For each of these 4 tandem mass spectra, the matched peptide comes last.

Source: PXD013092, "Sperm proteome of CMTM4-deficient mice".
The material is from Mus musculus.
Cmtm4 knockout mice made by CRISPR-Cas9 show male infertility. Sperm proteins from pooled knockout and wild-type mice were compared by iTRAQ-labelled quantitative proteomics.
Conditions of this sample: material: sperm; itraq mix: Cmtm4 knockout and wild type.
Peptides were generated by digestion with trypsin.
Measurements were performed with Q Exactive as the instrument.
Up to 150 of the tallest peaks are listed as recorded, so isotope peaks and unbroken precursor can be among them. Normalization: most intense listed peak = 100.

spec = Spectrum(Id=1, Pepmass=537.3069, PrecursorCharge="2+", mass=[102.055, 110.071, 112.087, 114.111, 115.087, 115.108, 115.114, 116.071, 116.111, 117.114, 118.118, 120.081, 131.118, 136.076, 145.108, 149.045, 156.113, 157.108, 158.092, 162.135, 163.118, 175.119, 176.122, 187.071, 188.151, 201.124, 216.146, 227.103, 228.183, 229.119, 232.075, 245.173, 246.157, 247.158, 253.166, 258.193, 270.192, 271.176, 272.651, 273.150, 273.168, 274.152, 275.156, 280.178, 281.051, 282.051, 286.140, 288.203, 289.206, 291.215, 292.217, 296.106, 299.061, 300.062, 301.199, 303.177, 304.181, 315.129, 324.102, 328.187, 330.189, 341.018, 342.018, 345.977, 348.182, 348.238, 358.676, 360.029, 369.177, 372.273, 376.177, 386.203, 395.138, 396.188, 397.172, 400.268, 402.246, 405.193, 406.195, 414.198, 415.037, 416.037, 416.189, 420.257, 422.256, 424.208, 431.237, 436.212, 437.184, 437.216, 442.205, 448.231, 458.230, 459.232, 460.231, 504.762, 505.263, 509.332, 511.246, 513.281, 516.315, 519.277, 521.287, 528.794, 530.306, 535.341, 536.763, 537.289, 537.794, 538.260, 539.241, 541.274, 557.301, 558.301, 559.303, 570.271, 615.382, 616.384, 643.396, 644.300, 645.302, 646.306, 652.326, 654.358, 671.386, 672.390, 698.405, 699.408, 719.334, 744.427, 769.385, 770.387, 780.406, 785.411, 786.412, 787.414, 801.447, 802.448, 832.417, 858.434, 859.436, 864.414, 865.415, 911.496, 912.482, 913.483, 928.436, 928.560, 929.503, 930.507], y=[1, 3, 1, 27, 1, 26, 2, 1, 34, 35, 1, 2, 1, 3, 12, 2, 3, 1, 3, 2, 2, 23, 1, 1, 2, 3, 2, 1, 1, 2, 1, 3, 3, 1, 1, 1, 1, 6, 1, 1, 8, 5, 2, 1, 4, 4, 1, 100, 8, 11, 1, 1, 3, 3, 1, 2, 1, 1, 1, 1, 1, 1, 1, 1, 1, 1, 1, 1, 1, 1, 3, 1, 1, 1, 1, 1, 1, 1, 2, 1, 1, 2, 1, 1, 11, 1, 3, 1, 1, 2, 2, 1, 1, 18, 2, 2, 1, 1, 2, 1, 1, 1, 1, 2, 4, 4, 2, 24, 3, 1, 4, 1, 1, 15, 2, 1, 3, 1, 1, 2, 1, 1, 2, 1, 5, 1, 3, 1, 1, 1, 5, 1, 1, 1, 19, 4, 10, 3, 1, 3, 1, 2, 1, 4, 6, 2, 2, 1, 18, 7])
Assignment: (itraq4)-QGEVIDIR
Assignment confidence: confident
Theoretical neutral mass: 1072.5999 Da; Share of listed intensity explained: 64%; Species: Mus musculus; Precursor neutral mass: 1072.599 Da; Order taken from the database: none
Peak annotations: 175.12 y1+, 288.20 y2+, 516.32 y4+, 615.38 y5+, 744.43 y6+, 801.45 y7+, 273.17 b1+, 330.19 b2+, 459.23 b3+, 558.30 b4+, 671.39 b5+, 786.41 b6+, 157.11 y1-H2O+, 158.09 y1-NH3+, 270.19 y2-H2O+, 271.18 y2-NH3+, 386.20 y3-NH3+, 442.21 b3-NH3+, 541.27 b4-NH3+, 654.36 b5-NH3+, 769.39 b6-NH3+, 245.17 a1+, 431.24 a3+, 530.31 a4+, 528.79 parent-NH3++, 187.07 int(GE), 201.12 int(EV-CO), 229.12 int(EV), 286.14 int(GEV), 328.19 int(VID), 102.06 imm E, 112.09 imm R-NH3, 145.11 tag ion, 114.11 reporter, 115.11 reporter, 115.11 reporter, 116.11 reporter, 117.11 reporter, 118.12 reporter M+1, 176.12 y1+ M+1, 289.21 y2+ M+1, 460.23 b3+ M+1, 559.30 b4+ M+1, 616.38 y5+ M+1, 672.39 b5+ M+1, 770.39 b6-NH3+ M+1, 787.41 b6+ M+1, 802.45 y7+ M+1

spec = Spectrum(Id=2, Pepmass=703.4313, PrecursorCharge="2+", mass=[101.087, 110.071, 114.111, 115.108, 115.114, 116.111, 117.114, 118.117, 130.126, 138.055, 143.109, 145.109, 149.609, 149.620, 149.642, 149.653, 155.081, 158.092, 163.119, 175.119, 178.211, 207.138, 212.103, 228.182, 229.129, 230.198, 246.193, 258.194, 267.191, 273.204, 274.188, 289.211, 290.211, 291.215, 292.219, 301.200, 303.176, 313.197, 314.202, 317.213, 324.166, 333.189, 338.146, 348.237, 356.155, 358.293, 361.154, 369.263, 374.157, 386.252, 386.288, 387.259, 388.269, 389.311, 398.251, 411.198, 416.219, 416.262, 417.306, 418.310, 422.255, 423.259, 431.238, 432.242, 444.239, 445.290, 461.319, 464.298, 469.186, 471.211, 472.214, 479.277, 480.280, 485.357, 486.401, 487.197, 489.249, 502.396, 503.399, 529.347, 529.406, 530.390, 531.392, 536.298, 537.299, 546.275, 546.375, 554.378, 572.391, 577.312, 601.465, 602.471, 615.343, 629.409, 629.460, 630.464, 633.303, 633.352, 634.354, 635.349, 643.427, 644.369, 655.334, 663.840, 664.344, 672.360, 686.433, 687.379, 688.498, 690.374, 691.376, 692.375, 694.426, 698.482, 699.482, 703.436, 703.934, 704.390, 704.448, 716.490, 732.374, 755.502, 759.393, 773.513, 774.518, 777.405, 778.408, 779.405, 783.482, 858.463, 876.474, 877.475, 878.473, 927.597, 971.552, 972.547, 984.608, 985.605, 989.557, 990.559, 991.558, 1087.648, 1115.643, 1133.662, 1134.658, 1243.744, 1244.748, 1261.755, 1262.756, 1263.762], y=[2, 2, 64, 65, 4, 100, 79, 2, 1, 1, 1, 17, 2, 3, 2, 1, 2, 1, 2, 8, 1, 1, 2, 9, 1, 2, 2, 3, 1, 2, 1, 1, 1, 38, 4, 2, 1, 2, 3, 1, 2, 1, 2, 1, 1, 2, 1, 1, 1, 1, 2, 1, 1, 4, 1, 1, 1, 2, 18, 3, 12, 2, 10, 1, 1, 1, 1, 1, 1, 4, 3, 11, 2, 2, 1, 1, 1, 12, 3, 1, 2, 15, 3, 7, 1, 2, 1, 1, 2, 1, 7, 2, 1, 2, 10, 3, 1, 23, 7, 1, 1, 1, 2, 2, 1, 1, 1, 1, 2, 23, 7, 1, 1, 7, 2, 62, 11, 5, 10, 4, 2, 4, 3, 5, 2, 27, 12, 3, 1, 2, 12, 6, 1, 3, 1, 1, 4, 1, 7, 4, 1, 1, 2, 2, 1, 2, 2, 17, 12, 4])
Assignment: (itraq4)-K(itraq4)IVSGPGGMK(itraq4)
Assignment confidence: confident
Theoretical neutral mass: 1404.8488 Da; Share of listed intensity explained: 79%; Species: Mus musculus; Precursor neutral mass: 1404.848 Da; Order taken from the database: none
Peak annotations: 291.22 y1+, 422.26 y2+, 479.28 y3+, 536.30 y4+, 633.35 y5+, 690.37 y6+, 777.41 y7+, 876.47 y8+, 989.56 y9+, 417.31 b1+, 530.39 b2+, 629.46 b3+, 716.49 b4+, 773.51 b5+, 387.26 b5++, 464.30 b7++, 984.61 b8+, 1115.64 b9+, 273.20 y1-H2O+, 274.19 y1-NH3+, 759.39 y7-H2O+, 858.46 y8-H2O+, 971.55 y9-H2O+, 698.48 b4-H2O+, 755.50 b5-H2O+, 389.31 a1+, 502.40 a2+, 601.47 a3+, 688.50 a4+, 1087.65 a9+, 694.43 parent-H2O++, 703.44 parent++, 155.08 int(GP), 212.10 int(GPG), 145.11 tag ion, 114.11 reporter, 115.11 reporter, 115.11 reporter, 116.11 reporter, 117.11 reporter, 118.12 reporter M+1, 292.22 y1+ M+1, 418.31 b1+ M+1, 423.26 y2+ M+1, 480.28 y3+ M+1, 503.40 a2+ M+1, 531.39 b2+ M+1, 537.30 y4+ M+1, 602.47 a3+ M+1, 630.46 b3+ M+1, 634.35 y5+ M+1, 691.38 y6+ M+1, 692.38 y6+ M+2, 699.48 b4-H2O+ M+1, 703.93 parent++ M+1, 774.52 b5+ M+1, 778.41 y7+ M+1, 779.41 y7+ M+2, 877.48 y8+ M+1, 878.47 y8+ M+2, 972.55 y9-H2O+ M+1, 985.61 b8+ M+1, 990.56 y9+ M+1, 991.56 y9+ M+2

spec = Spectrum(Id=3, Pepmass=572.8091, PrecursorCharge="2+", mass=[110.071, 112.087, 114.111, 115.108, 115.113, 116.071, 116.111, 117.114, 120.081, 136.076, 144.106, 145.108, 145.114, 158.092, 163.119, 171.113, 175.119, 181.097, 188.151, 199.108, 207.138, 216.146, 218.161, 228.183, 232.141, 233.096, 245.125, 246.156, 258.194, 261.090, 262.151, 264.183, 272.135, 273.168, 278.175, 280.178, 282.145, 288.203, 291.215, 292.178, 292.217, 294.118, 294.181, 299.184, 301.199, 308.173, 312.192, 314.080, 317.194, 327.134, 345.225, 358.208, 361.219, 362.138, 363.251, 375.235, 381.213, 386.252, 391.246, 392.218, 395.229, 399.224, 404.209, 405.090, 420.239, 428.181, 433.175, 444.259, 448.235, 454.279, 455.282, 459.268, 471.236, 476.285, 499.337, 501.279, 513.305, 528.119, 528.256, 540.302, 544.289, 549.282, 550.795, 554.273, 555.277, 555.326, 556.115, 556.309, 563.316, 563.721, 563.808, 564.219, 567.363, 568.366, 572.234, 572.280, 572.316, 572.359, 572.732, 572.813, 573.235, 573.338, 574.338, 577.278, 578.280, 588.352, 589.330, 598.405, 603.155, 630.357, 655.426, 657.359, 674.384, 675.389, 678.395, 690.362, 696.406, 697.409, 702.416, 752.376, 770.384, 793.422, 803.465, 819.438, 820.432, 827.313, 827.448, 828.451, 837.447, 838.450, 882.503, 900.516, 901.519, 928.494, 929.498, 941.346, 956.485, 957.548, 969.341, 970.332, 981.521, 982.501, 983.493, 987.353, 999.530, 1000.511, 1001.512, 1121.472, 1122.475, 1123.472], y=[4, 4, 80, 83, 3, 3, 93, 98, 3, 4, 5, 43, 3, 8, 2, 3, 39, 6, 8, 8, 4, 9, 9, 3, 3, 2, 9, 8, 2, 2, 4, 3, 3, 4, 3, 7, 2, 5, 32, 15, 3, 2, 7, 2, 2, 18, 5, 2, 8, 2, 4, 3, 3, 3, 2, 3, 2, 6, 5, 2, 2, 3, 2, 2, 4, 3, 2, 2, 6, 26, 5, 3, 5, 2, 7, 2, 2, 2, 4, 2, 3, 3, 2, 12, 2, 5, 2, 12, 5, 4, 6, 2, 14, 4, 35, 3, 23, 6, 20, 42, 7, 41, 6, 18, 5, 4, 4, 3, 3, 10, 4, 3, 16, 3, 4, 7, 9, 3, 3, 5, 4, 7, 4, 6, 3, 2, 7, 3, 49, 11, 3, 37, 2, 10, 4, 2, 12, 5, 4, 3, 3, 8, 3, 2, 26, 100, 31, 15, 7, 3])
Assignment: (itraq4)-YYTPTISR
Assignment confidence: probable
Theoretical neutral mass: 1143.6046 Da; Share of listed intensity explained: 46%; Species: Mus musculus; Precursor neutral mass: 1143.604 Da; Order taken from the database: T3-P4
Peak annotations: 175.12 y1+, 262.15 y2+, 375.24 y3+, 476.29 y4+, 674.38 y6+, 837.45 y7+, 308.17 b1+, 471.24 b2+, 770.38 b5+, 158.09 y1-NH3+, 245.13 y2-NH3+, 358.21 y3-NH3+, 555.33 y5-H2O+, 556.31 y5-NH3+, 657.36 y6-NH3+, 819.44 y7-H2O+, 554.27 b3-H2O+, 752.38 b5-H2O+, 280.18 a1+, 544.29 a3+, 563.81 parent-H2O++, 572.81 parent++, 294.18 int(PTI-H2O), 312.19 int(PTI), 399.22 int(PTIS), 112.09 imm R-NH3, 136.08 imm Y, 145.11 tag ion, 114.11 reporter, 115.11 reporter, 115.11 reporter, 116.11 reporter, 117.11 reporter, 555.28 b3-H2O+ M+1, 675.39 y6+ M+1, 838.45 y7+ M+1

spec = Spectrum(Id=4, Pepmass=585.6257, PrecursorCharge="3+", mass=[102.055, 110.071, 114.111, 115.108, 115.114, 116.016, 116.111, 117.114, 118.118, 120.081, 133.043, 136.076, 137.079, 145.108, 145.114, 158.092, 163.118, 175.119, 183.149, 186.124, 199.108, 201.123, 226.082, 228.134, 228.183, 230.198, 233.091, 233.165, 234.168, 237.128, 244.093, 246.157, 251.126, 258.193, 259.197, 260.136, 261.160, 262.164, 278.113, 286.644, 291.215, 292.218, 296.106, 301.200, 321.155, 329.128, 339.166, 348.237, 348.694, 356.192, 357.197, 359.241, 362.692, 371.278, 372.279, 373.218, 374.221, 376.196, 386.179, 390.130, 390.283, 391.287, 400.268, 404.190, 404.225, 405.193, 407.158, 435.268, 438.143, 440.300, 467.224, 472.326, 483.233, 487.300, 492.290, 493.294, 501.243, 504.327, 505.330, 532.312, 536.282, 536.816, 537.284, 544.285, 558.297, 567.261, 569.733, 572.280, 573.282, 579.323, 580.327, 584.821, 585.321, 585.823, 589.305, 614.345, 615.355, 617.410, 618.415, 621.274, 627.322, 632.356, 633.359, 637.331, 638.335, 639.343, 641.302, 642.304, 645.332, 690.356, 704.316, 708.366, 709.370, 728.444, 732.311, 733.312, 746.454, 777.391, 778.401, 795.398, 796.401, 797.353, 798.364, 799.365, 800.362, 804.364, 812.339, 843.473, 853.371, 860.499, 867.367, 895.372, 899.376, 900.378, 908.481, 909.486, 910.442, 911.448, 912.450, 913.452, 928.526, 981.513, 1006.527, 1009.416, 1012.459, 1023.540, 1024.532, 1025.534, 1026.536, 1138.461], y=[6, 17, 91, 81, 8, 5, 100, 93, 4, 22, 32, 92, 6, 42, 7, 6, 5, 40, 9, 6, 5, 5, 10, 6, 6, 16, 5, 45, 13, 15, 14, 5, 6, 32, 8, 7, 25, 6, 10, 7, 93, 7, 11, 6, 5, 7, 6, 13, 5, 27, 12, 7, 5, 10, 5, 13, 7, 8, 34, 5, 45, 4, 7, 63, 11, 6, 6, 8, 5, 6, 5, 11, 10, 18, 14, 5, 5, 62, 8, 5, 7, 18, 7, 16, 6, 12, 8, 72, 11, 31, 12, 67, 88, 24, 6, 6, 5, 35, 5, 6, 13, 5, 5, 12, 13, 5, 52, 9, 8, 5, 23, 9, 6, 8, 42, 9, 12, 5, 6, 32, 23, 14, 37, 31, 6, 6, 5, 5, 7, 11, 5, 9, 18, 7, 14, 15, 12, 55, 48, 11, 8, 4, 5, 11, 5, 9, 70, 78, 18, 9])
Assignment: (itraq4)-DGSPAC(cam)YNELNVK(itraq4)
Assignment confidence: confident
Theoretical neutral mass: 1753.8549 Da; Share of listed intensity explained: 44%; Species: Mus musculus; Precursor neutral mass: 1753.855 Da; Order taken from the database: G2-S3
Peak annotations: 291.22 y1+, 390.28 y2+, 504.33 y3+, 617.41 y4+, 746.45 y5+, 860.50 y6+, 260.14 b1+, 404.19 b3+, 501.24 b4+, 572.28 b5+, 732.31 b6+, 895.37 b7+, 1009.42 b8+, 1138.46 b9+, 487.30 y3-NH3+, 728.44 y5-H2O+, 843.47 y6-NH3+, 1006.53 y7-NH3+, 386.18 b3-H2O+, 483.23 b4-H2O+, 376.20 a3+, 544.29 a5+, 704.32 a6+, 329.13 int(PAC(cam)), 407.16 int(YNE), 438.14 int(C(cam)YN), 102.06 imm E, 133.04 imm C(cam), 136.08 imm Y, 145.11 tag ion, 114.11 reporter, 115.11 reporter, 115.11 reporter, 116.11 reporter, 117.11 reporter, 118.12 reporter M+1, 137.08 imm Y M+1, 292.22 y1+ M+1, 391.29 y2+ M+1, 405.19 b3+ M+1, 505.33 y3+ M+1, 573.28 b5+ M+1, 618.42 y4+ M+1, 733.31 b6+ M+1